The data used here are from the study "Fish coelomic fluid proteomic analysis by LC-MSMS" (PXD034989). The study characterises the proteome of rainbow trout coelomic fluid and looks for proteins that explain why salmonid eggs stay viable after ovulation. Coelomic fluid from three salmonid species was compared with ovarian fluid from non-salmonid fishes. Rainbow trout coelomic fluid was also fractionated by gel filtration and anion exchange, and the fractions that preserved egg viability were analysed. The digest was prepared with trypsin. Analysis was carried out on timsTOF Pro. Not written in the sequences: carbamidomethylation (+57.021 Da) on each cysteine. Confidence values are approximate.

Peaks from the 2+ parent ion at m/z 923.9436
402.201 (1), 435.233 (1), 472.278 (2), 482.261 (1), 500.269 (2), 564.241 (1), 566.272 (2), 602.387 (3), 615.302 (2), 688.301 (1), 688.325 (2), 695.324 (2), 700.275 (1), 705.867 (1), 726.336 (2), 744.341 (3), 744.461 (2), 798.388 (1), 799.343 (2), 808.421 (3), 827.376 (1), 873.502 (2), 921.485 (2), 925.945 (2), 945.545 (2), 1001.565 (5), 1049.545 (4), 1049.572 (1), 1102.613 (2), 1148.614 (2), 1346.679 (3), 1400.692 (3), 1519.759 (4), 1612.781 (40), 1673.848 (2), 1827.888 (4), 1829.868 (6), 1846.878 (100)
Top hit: SFPDDHVQLLEMPYR
Confidence: 0.99
PTMs: none | Molecular formula: C83H123N21O25S | Share of listed intensity explained: 72% | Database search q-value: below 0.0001 | Protein: Antithrombin-III (serpinc1, A0A8D0D527) | Residues the ladder does not order: S1-F2, P3-D4, D5-H6, P13-R15
Assigned peaks:
435.233 → y3
564.241 → PDDHV internal
566.272 → y4
695.324 → y5
798.388 → y13-NH3²⁺
921.485 → y7
1049.545 → y8
1148.614 → y9
1400.692 → y11
1612.781 → y13
1846.878 → p